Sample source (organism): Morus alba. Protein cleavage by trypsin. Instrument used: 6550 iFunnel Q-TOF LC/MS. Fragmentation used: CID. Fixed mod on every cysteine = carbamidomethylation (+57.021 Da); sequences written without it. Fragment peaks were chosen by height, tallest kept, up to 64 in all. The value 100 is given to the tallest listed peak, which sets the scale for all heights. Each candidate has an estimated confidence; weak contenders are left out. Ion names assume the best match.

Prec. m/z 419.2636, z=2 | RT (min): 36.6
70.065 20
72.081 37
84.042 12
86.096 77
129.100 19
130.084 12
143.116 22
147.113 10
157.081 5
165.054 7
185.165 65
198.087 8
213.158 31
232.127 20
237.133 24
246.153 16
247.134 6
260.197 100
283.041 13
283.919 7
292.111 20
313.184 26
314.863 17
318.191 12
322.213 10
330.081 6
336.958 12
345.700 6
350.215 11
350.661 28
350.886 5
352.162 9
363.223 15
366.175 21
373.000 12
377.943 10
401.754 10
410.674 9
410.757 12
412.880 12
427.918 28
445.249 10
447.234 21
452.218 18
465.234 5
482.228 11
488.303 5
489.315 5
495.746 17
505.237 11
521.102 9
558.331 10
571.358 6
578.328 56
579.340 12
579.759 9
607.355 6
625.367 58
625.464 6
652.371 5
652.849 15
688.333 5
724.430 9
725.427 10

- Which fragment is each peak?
  147.11 y1 +K
260.20 y2 +L
488.30 y4 +ID
625.37 y5 +H
313.18 y5++
724.43 y6 +V
213.16 b2 +IV
350.22 b3 +H
578.33 b5 +ID
129.10 y1-H2O
130.08 y1-NH3
607.36 y5-H2O
185.17 a2
237.13 internal VH
366.18 internal HID
72.08 immonium V
86.10 immonium L/I

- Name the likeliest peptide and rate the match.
  IVHIDLK
Confidence: 0.95